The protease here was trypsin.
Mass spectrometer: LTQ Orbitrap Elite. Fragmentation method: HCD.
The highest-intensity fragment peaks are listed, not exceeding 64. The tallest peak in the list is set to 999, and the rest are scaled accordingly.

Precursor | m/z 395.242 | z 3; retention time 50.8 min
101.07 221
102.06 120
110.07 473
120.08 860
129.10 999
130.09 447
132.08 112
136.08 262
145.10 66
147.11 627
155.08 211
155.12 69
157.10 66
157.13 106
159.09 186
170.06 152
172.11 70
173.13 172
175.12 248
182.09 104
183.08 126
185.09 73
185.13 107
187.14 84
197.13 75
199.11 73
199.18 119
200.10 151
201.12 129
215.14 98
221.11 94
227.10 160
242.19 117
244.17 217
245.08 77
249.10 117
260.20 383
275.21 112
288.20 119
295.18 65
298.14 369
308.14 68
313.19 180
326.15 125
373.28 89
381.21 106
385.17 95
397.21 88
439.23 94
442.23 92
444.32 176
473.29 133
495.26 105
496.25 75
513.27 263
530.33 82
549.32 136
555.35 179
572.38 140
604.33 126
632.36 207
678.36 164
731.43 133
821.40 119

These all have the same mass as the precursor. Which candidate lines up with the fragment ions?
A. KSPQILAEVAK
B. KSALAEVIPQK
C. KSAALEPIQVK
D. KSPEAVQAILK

The answer is D, KSPEAVQAILK. Count of matched b and y ions: 3 for A, 1 for B, 2 for C and 10 for D.

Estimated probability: 99%
What each peak is: 101.07 [immonium Q], 102.06 [immonium E], 129.10 [y1-H2O], 130.09 [y1-NH3], 147.11 [y1], 157.10 [b3 2+], 187.14 [y3 2+], 199.11 [b2-NH3], 242.19 [y2-H2O], 260.20 [y2], 295.18 [b3-H2O], 298.14 [int. PEA], 313.19 [b3], 373.28 [y3], 385.17 [int. SPEA], 397.21 [int. PEAV], 442.23 [b4], 444.32 [y4], 495.26 [b5-H2O], 496.25 [b5-NH3], 513.27 [b5], 555.35 [y5-NH3], 572.38 [y5]